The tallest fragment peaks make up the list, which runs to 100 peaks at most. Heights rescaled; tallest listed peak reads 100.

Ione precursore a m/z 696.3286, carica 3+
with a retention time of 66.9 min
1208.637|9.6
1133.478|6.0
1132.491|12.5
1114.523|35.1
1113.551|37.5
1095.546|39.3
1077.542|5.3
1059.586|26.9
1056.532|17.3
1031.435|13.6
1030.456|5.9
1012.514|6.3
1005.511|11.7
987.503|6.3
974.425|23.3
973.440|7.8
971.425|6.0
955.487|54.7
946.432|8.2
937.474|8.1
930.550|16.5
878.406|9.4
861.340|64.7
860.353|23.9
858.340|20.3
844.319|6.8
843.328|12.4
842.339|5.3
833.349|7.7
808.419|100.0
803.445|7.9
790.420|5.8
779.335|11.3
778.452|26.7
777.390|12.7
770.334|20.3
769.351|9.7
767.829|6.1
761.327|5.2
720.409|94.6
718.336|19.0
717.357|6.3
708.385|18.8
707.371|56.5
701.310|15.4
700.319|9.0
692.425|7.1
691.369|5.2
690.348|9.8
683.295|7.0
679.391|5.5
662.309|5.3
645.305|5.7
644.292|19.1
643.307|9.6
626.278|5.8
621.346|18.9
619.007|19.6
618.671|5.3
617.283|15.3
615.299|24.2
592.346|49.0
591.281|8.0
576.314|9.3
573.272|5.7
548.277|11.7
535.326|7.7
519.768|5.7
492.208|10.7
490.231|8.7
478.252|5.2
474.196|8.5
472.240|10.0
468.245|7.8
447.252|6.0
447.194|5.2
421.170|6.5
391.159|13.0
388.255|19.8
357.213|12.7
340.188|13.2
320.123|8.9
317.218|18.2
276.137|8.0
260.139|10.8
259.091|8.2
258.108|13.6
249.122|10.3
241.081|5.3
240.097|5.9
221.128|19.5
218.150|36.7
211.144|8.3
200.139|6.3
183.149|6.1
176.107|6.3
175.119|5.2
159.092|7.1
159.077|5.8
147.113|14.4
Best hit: KLDN[Deamidated]GDGC[Carbamidomethyl]LGTFTDGFAVAK
Reliability: confident, 98%
Other contenders: -
Precursor error: -1.8 ppm | Matched intensity: 53% | Cleavages seen: 16 of 19 | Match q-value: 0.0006 | Source protein: Outer membrane protein (PBR_0331, D8DXY2) | Residues: 377-396 | Observed mass: 2085.964 Da | Order not fixed by the main ion series: K1-D3, G5-D6
Fragment annotation: 147.113 (y1+); 159.077 (int GT); 200.139 (y2-H2O+); 218.150 (y2+); 221.128 (int TF-CO); 249.122 (int TF); 317.218 (y3+); 320.123 (int DGF); 340.188 (b3-NH3+); 357.213 (b3+); 388.255 (y4+); 391.159 (int DGFA); 421.170 (int FTDG); 472.240 (b4+); 478.252 (y9++); 519.768 (y10-H2O++); 535.326 (y5+); 548.277 (y11-H2O++); 592.346 (y6+); 626.278 (b6-H2O+); 644.292 (b6+); 683.295 (b7-H2O+); 690.348 (y7-NH3+); 701.310 (b7+); 707.371 (y7+); 767.829 (b15-H2O++); 808.419 (y8+); 833.349 (a8+); 843.328 (b8-H2O+); 844.319 (b8-NH3+); 861.340 (b8+); 937.474 (y9-H2O+); 946.432 (a9+); 955.487 (y9+); 971.425 (y19-NH3++); 974.425 (b9+); 1031.435 (b10+); 1056.532 (y10+); 1095.546 (y11-H2O+); 1113.551 (y11+); 1132.491 (b11+); 1208.637 (y12-H2O+)

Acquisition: The sample was taken from Segatella baroniae B14. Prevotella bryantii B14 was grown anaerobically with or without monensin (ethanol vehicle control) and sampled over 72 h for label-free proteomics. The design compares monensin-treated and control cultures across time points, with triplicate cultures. Sample conditions: strain: B14; material: cells; medium: M2-B. Enzyme used for proteolysis: trypsin. Note that the data were acquired on Q Exactive HF with HCD fragmentation.